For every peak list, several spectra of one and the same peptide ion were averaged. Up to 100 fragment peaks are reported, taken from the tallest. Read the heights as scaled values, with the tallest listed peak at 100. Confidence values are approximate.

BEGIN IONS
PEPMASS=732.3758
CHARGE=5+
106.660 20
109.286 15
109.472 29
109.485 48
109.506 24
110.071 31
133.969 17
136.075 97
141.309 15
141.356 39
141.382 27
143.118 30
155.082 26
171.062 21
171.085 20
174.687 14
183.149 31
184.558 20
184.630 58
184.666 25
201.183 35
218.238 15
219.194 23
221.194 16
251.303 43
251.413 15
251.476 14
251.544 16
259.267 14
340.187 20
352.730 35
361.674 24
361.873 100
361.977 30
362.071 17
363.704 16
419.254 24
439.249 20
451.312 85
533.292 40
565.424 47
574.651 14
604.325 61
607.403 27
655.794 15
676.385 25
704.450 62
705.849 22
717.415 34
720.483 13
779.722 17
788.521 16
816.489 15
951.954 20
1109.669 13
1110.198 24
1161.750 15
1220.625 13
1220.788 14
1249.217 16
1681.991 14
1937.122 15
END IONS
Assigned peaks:
110.071 → H immonium
136.075 → Y immonium
352.730 → y4 2+
419.254 → b1
451.312 → y1
533.292 → b2
604.325 → b3
607.403 → y3
704.450 → y4
717.415 → b4
816.489 → b5
951.954 → b14 2+
Best candidate: [iTRAQ8plex]-NNAIVC[Carbamidomethyl]NIGHFDNEIDM[Oxidation]LGLETYPGVK[iTRAQ8plex] (0.90)
Mods: an iTRAQ 8-plex tag on the N-terminus, carbamidomethylation on C6, oxidation on M17 and an iTRAQ 8-plex tag on K27; Calculated mass: 3656.8428 Da; Share of listed intensity explained: 31%; Order not shown by the fragments: C6-E14, I15-Y23, G25-V26

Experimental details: The sample derives from Arabidopsis thaliana. Ions fragmented via HCD.